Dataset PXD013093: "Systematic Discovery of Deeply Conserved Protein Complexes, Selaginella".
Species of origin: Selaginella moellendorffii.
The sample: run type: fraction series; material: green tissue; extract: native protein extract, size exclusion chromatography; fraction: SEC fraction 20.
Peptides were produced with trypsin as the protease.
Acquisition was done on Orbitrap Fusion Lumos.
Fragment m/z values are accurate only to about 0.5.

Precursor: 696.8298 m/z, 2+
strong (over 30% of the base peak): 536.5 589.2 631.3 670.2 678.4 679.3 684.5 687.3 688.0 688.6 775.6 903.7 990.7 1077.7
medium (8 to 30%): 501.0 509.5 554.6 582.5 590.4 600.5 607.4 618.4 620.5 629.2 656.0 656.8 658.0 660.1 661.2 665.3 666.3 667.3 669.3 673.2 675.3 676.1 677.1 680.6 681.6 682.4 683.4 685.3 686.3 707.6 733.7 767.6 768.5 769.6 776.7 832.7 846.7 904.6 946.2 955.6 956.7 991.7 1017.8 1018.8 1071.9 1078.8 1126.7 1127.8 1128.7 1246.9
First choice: DTVSSGAGEEEALK
Match confidence: near certain, 99%
Other contenders: -
Mods: none; Elemental formula: C56H93N15O26; Precursor error: +2.5 ppm; Explained intensity: 29%; Bond coverage: 7 of 13; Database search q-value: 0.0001
Peak identities:
y12^2: 589.2
b7-H2O: 600.5
b7: 618.4
parent-H2O^2: 688.0
y7: 775.6
y7 iso1: 776.7
y8: 846.7
y9: 903.7
y9 iso1: 904.6
y10: 990.7
y10 iso1: 991.7
y11: 1077.7
y11 iso1: 1078.8
b13: 1246.9